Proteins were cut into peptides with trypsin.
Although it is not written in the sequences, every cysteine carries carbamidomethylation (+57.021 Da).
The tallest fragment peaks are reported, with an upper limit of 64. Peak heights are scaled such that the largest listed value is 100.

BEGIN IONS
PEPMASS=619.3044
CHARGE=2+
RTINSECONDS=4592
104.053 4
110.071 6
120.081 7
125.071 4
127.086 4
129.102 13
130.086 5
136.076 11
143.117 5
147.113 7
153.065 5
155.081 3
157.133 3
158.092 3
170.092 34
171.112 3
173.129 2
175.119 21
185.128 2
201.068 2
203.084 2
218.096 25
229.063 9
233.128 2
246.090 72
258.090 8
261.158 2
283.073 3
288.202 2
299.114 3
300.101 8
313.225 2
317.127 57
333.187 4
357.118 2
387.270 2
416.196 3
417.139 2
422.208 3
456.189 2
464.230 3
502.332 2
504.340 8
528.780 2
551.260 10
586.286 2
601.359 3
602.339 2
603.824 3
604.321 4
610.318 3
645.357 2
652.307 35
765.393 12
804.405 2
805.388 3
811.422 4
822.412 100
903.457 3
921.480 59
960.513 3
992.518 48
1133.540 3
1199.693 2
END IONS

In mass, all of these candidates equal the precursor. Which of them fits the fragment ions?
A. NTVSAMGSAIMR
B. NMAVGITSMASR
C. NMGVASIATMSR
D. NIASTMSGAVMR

Option B. Matching the b and y ions to the spectrum gives 1 for A, 12 for B, 4 for C and 1 for D.

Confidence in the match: 99%
Peak labels: 822.412 y8, 246.090 b2, 921.480 y9, 317.127 b3, 992.518 y10, 652.307 y6, 218.096 a2, 175.119 y1, 765.393 y7, 551.260 y5, 229.063 b2-NH3, 300.101 b3-NH3, 143.117 int AV-CO, 104.053 immonium M, 333.187 y3, 805.388 y8-NH3, 299.114 b3-H2O, 158.092 y1-NH3, 416.196 b4, 171.112 int AV, 464.230 y4, 456.189 b5-NH3, 804.405 y8-H2O, 203.084 int MA